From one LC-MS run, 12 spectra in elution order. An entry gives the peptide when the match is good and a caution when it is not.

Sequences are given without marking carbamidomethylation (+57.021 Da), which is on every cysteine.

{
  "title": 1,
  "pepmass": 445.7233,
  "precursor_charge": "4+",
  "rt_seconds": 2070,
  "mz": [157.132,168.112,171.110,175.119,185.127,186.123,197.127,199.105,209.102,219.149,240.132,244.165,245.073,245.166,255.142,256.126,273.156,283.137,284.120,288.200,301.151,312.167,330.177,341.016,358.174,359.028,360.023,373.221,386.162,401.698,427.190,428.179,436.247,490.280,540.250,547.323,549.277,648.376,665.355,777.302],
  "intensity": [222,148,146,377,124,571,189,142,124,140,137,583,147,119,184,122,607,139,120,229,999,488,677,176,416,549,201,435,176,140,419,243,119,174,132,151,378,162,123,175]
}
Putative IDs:
1) VAASHHAQYNPNAMLR (strong)
Error: +0.3 ppm
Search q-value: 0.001
Marked peaks: 171.110 [b2]; 175.119 [y1]; 288.200 [y2]; 401.698 [b8^2+]; 490.280 [y4]; 540.250 [b10^2+]

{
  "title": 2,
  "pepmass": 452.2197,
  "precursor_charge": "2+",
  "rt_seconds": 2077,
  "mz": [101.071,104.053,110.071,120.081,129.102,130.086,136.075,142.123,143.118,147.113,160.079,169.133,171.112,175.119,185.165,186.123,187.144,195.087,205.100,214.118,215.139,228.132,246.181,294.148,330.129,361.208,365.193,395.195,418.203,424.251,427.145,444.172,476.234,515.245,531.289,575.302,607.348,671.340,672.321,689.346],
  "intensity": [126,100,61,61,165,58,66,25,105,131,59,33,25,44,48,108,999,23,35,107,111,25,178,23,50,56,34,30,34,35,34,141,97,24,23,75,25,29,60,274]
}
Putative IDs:
1) MTYLTM(+15.99)K (moderate)
Marked peaks: 104.053 [immonium M]; 129.102 [y1-H2O]; 130.086 [y1-NH3]; 136.075 [immonium Y]; 147.113 [y1]; 205.100 [a2]; 294.148 [y2]; 395.195 [y3]; 607.348 [y5-CH4SO]; 671.340 [y5]
Looks chimeric with: TLNVDDVK (2+, m/z 452.24): 215.139 [b2]; 246.181 [y2]; 361.208 [y3]; 476.234 [y4]; 575.302 [y5]; 689.346 [y6]

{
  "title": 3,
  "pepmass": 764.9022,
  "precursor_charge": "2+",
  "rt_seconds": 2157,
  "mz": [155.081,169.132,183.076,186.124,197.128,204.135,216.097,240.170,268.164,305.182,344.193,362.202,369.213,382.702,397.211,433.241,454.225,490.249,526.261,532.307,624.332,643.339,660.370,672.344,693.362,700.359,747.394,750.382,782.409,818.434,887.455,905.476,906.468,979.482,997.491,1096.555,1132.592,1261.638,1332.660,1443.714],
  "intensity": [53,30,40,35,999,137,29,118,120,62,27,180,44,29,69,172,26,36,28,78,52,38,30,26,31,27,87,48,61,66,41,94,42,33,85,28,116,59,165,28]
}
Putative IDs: none found

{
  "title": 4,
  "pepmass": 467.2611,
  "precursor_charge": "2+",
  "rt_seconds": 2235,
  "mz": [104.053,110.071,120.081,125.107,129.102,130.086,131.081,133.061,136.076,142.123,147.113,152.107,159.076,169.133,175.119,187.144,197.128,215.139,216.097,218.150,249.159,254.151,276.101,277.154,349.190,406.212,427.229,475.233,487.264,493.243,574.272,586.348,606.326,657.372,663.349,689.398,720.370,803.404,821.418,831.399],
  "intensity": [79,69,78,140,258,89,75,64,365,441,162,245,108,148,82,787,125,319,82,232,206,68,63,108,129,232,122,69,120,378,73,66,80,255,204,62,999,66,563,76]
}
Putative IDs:
1) YLAVASPGR (very weak)
Marked peaks: 136.076 [immonium Y]; 175.119 [y1]; 249.159 [a2]; 277.154 [b2]; 487.264 [y5]; 657.372 [y7]

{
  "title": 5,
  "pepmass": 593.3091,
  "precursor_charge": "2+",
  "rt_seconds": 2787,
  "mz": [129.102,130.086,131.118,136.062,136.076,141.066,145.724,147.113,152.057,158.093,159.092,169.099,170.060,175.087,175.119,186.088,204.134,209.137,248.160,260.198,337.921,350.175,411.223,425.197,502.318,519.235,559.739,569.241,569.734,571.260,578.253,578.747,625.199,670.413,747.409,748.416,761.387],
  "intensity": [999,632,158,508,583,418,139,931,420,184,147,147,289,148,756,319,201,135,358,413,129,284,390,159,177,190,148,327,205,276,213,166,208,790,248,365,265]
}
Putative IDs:
1) ANDNTPALEIK (strong)
Error: -0.1 ppm
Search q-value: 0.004
Marked peaks: 129.102 [y1-H2O]; 130.086 [y1-NH3]; 147.113 [y1]; 158.093 [a2]; 186.088 [b2]; 260.198 [y2]; 411.223 [int(PALE)]; 502.318 [y4]; 670.413 [y6]

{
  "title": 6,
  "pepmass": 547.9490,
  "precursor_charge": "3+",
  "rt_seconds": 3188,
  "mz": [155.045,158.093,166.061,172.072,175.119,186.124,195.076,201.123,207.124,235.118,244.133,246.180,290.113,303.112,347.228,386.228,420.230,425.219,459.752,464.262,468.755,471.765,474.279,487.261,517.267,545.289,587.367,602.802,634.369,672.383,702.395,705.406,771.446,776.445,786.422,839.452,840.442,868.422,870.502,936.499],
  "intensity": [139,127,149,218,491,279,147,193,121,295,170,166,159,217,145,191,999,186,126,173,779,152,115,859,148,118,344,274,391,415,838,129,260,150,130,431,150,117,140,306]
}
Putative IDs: unidentified

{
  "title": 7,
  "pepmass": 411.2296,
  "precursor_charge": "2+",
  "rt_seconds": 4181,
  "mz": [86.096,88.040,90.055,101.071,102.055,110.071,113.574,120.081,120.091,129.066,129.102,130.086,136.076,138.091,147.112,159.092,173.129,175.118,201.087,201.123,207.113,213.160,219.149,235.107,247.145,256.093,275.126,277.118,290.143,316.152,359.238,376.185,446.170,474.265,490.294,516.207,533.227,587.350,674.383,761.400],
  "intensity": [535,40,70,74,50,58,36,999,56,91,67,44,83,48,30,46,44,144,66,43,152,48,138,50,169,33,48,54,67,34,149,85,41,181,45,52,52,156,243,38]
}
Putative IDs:
1) FSIDIAR (strong)
Error: +0.4 ppm
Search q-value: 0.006
Marked peaks: 86.096 [immonium L/I]; 88.040 [immonium D]; 120.081 [immonium F]; 173.129 [int(SI-CO)]; 175.118 [y1]; 201.123 [int(SI)]; 207.113 [a2]; 235.107 [b2]; 316.152 [int(SID)]; 359.238 [y3]; 474.265 [y4]; 587.350 [y5]; 674.383 [y6]

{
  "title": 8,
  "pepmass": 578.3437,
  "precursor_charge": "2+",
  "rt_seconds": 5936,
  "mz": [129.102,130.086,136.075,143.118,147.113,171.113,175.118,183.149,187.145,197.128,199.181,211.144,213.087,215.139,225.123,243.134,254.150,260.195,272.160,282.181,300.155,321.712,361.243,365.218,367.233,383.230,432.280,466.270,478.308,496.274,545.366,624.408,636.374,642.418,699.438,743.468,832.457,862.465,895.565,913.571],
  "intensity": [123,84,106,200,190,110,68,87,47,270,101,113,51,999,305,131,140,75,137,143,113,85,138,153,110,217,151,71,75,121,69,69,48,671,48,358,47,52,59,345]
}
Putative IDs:
1) ILPDTAVLWK (weak)
Marked peaks: 129.102 [y1-H2O]; 130.086 [y1-NH3]; 147.113 [y1]; 199.181 [a2]; 832.457 [y7]
Looks chimeric with: ELGLTPLATIK (2+, m/z 578.35): 243.134 [b2]; 260.195 [y2]; 300.155 [b3]; 361.243 [y3]; 432.280 [y4]; 545.366 [y5]; 642.418 [y6]; 743.468 [y7]; 913.571 [y9]

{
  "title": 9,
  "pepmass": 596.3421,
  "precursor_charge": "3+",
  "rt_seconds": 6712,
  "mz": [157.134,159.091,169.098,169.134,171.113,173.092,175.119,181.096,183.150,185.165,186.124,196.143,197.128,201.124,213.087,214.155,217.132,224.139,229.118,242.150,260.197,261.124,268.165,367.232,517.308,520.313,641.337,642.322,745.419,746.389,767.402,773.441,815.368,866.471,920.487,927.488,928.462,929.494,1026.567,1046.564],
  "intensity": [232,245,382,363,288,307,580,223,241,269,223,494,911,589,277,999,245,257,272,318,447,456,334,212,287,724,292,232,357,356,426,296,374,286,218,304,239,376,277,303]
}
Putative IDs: none found

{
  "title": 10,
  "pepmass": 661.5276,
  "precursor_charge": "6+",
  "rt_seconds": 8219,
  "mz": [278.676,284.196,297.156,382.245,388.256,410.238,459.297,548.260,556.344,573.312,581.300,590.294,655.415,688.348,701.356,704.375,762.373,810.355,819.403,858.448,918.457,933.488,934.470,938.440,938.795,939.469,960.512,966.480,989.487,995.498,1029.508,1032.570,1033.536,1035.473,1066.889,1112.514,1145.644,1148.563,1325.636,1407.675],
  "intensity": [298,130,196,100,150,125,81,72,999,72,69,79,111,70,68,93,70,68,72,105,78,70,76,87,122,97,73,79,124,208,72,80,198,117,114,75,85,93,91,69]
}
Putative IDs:
1) VLAVTGPHALGEVMQAVHTHLPKPHDPFTDLVPAAGIK (weak)
Marked peaks: 278.676 [y6^2+]; 284.196 [b3]; 297.156 [int(PAAG)]; 388.256 [y4]; 410.238 [int(PAAGI)]; 459.297 [y5]; 556.344 [y6]; 573.312 [b12^2+]; 655.415 [y7]; 1145.644 [b12]

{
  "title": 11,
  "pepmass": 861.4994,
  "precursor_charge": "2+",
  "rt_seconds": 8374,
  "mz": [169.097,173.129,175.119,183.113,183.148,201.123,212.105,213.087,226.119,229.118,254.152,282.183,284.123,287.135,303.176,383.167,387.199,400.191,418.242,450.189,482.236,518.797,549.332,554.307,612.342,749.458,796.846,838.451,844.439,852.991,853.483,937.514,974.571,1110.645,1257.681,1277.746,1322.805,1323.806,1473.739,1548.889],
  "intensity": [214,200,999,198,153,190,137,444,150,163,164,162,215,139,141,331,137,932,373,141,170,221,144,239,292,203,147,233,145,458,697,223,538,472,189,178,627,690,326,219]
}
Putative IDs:
1) RAGDVIPEVVAVVLER (strong)
Error: +0.4 ppm
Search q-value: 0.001
Marked peaks: 175.119 [y1]; 201.123 [int(EV-CO)]; 229.118 [int(EV)]; 287.135 [y2-NH3]; 383.167 [b4-NH3]; 400.191 [b4]; 482.236 [b5-NH3]; 518.797 [b10^2+]; 554.307 [b11^2+]; 612.342 [b6]; 838.451 [b8]; 852.991 [parent-NH3^2+]; 937.514 [b9]; 1110.645 [y10]; 1322.805 [y12]; 1323.806 [y12 isotope]; 1548.889 [y15-NH3]

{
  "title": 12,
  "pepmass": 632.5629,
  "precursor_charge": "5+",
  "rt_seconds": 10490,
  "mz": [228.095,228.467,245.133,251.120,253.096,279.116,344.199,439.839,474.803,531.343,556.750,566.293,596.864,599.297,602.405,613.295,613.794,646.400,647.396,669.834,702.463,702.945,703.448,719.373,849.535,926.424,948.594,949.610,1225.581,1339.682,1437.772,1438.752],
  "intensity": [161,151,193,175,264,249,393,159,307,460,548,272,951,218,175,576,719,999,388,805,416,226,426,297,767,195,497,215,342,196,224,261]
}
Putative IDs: no peptide assigned

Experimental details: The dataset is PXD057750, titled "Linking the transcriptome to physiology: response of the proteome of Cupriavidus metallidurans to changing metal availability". Material from Cupriavidus metallidurans CH34 was analysed. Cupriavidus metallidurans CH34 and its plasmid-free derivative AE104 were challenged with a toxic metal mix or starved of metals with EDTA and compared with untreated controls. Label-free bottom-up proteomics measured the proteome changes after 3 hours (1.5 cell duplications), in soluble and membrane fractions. Recorded for this sample: medium: Tris-buffered mineral salt medium with sodium gluconate. enzyme=trypsin. Instrument and fragmentation method: Orbitrap Exploris 480, HCD.